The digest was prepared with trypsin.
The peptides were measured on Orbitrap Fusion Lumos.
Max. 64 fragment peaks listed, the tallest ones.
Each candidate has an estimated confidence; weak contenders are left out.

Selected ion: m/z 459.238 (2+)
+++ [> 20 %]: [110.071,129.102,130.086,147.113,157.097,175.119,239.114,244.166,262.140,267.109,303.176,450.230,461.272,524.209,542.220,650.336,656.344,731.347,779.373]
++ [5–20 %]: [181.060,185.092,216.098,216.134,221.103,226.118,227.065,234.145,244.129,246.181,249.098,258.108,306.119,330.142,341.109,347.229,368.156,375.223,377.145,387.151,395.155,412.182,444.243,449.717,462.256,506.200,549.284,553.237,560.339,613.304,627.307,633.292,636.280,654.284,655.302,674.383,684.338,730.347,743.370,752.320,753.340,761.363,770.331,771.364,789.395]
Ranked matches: {"QDNVNTVK": "confident"}
PTMs: none | Elemental formula: C37H64N12O15 | Monoisotopic mass: 916.4614 Da | Matched intensity: 29% | Protein match: Outer dense fiber protein 3 (g.15499, A0A1B6GHM7) | Measured neutral mass: 916.461 Da
Annotated peaks: 129.10 = y1-18, 130.09 = y1-17, 147.11 = y1, 216.10 = a2, 227.07 = b2-17, 246.18 = y2, 330.14 = a3, 341.11 = b3-17, 347.23 = y3, 444.24 = y4-17, 450.23 = p-18^2, 461.27 = y4, 553.24 = b5-18, 560.34 = y5, 654.28 = b6-18, 674.38 = y6, 743.37 = a7, 771.36 = b7
Probably co-isolated: HETSSLDK/2 at m/z 458.72, with 262.14 = y2, 267.11 = b2, 368.16 = b3, 375.22 = y3, 462.26 = y4, 542.22 = b5, 549.28 = y5, 650.34 = y6, 655.30 = b6, 770.33 = b7, 779.37 = y7